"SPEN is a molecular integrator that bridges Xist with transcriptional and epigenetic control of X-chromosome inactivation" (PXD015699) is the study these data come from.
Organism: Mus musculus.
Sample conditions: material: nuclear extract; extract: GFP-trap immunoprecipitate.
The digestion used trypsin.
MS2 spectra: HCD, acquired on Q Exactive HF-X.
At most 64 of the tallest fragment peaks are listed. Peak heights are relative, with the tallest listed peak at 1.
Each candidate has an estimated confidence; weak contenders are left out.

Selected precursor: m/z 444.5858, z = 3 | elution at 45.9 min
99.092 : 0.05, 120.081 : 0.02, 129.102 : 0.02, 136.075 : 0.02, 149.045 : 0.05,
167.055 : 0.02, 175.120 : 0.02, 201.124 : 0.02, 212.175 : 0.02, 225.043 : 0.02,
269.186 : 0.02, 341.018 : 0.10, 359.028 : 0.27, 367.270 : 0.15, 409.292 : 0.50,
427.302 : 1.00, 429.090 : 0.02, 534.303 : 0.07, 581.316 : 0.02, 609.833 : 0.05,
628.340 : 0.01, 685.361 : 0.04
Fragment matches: y(1) +R at 175.120 | y(4) +PVY at 534.303 | y(10)++ at 581.316 | y(11)++ +G at 609.833 | immonium Y at 136.075
Peptide: LGSLRVGDPVYR
How sure: fairly high
Mods: none | Elemental formula: C59H98N18O17 | Share of listed intensity explained: 7% | Protein: Mitochondrial amidoxime reducing component 2 (Mtarc2, Q922Q1) | Organism: Mus musculus | Precursor neutral mass: 1330.736 Da | Order not fixed by the main ion series: S3-D8, P9-Y11